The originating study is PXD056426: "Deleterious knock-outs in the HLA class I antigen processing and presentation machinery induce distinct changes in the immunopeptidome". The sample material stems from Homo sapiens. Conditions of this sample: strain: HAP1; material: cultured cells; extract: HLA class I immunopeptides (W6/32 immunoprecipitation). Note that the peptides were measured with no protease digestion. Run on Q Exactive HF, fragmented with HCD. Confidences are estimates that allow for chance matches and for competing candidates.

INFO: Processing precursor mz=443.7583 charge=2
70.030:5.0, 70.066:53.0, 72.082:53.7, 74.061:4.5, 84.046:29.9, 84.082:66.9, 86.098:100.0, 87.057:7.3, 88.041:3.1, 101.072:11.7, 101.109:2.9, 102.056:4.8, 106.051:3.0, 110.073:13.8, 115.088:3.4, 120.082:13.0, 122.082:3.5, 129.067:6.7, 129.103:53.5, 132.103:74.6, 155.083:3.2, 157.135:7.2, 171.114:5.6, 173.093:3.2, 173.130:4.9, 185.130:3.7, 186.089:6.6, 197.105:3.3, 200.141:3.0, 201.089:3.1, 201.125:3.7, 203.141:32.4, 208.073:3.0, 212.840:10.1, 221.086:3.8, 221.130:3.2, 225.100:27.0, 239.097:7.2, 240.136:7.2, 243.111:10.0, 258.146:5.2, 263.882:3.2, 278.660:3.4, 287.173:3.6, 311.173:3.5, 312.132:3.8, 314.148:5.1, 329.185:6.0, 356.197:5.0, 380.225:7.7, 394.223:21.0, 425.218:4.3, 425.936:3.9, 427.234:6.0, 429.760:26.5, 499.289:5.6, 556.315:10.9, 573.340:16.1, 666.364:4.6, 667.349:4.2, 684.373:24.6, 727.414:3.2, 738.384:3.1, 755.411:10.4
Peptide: KEALGGQAL (99%)
PTMs: none | Chemical formula: C38H67N11O13 | Calculated mass: 885.4920 Da | Precursor error: +11.3 ppm
Peak annotations:
ion	m/z
y1	132.103
y2	203.141
b2	258.146
b3	329.185
b5	499.289
b6	556.315
b6 2+	278.660
b7	684.373
b8	755.411
y2-H2O	185.130
b2-H2O	240.136
b3-H2O	311.173
b7-H2O	666.364
b7-NH3	667.349
b8-NH3	738.384
a1	101.109
a8	727.414
internal-GGQ	243.111
internal-GGQA	314.148
internal-LGGQ	356.197
imm(E-H2O)	84.046
imm(K-NH3)	84.082
imm(L/I)	86.098
imm(Q)	101.072
imm(E)	102.056